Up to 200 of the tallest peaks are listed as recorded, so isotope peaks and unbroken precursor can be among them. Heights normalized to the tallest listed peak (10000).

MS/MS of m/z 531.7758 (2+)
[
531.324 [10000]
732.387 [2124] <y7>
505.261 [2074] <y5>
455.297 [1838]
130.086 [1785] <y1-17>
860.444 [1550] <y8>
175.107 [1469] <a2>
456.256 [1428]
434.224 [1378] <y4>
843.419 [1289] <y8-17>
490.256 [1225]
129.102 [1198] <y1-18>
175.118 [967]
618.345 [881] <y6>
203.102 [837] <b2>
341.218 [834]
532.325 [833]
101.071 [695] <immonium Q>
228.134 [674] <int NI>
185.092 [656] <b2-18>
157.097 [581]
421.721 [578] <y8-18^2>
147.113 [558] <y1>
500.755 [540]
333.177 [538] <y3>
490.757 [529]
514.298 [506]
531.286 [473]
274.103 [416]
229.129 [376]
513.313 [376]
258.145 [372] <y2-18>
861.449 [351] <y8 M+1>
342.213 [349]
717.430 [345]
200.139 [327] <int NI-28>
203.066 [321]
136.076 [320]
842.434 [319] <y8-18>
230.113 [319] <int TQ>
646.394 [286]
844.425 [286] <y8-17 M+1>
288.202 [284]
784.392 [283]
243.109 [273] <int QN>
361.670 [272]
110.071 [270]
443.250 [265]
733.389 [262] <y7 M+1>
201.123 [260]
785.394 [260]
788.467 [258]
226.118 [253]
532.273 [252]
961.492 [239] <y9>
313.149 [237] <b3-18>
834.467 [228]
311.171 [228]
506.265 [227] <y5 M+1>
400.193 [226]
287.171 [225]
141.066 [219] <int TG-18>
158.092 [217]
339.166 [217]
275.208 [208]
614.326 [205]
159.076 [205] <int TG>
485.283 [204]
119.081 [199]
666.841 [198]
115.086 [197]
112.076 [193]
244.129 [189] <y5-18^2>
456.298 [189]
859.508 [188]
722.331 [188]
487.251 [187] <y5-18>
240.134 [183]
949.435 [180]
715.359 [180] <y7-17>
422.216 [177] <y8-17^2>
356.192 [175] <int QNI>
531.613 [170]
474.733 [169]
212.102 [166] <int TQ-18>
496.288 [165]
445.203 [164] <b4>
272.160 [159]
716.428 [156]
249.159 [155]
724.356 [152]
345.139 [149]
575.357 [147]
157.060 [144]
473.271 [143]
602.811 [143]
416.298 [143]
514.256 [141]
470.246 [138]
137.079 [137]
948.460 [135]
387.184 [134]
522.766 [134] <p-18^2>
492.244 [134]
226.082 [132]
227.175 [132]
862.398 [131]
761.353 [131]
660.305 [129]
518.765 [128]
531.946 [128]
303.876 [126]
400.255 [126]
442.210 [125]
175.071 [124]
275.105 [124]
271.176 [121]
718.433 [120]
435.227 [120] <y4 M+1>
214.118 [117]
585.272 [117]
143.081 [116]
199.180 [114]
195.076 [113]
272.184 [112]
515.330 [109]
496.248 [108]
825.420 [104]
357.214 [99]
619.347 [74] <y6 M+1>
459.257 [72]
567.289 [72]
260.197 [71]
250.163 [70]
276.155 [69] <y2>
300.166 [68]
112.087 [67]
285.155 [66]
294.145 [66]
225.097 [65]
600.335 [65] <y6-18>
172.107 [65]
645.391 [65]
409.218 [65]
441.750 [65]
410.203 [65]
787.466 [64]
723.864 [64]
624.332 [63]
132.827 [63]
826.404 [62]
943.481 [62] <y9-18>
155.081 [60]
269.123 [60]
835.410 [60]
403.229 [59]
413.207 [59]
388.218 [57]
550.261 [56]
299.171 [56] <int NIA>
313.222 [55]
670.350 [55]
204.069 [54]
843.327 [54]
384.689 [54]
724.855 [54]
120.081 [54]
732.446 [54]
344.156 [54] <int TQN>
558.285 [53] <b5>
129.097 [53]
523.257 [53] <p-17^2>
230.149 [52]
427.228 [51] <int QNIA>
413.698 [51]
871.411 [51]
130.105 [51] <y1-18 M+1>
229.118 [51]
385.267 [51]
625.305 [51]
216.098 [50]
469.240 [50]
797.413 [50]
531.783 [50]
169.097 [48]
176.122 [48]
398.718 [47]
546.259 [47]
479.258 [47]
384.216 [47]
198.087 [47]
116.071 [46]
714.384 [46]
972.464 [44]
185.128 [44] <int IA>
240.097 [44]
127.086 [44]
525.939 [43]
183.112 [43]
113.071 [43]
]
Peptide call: TTQNIATGT(fo)K [fairly confident, 85%]
Theoretical neutral mass: 1061.5353 Da; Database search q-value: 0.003; Protein: Perilipin-4 (PLIN4, Q96Q06); Taxon: Homo sapiens; Residues whose order the peaks leave open: none

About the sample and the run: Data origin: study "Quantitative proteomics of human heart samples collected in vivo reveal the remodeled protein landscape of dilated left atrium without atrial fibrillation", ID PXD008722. Biological source: Homo sapiens. Experimental condition: material: right atrium biopsy; clinical group: mitral valve regurgitation; fraction: 1. Enzyme: trypsin. Setup: Q Exactive, HCD.